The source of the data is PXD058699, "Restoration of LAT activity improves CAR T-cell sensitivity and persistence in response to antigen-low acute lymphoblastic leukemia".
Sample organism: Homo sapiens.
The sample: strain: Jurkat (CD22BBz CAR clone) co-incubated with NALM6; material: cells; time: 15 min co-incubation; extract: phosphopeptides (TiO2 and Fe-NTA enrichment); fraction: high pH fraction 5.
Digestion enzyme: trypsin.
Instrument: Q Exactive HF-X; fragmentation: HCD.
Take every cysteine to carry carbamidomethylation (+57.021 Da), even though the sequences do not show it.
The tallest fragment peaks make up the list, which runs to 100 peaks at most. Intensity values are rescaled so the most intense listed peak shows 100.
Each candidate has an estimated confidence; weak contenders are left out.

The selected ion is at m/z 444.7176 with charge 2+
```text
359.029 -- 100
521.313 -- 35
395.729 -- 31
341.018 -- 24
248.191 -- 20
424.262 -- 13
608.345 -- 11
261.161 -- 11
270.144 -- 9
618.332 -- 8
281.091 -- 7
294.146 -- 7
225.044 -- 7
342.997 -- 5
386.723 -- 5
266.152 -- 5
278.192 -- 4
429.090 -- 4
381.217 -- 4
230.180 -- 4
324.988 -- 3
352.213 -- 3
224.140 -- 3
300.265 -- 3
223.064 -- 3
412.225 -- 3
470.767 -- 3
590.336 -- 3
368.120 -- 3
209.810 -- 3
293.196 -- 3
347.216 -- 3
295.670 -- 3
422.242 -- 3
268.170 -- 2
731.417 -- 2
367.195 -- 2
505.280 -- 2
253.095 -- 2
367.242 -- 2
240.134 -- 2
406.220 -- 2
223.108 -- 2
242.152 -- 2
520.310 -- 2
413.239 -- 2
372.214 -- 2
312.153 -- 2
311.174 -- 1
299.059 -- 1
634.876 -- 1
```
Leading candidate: S[Phospho]LSPGVSR[Label:13C(6)] (80%) or SLS[Phospho]PGVSR[Label:13C(6)] (20%)
These differ only in where the modification sits.
Source protein: Apoptotic chromatin condensation inducer in the nucleus (ACIN1, Q9UKV3)
Residues: 655-662
Protein's organism: Homo sapiens
Precursor neutral mass: 887.421 Da
Assignments (best match): 253.095 -> a2+ | 261.161 -> y5++ | 268.170 -> y2+ | 270.144 -> b3-H3PO4+ | 281.091 -> b2+ | 295.670 -> y6-H2O++ | 352.213 -> y7-H2O++ | 367.195 -> b4-H3PO4+ | 367.242 -> y3+ | 368.120 -> b3+ | 395.729 -> precursor-H3PO4++ | 424.262 -> y4+ | 521.313 -> y5+ | 590.336 -> y6-H2O+ | 608.345 -> y6+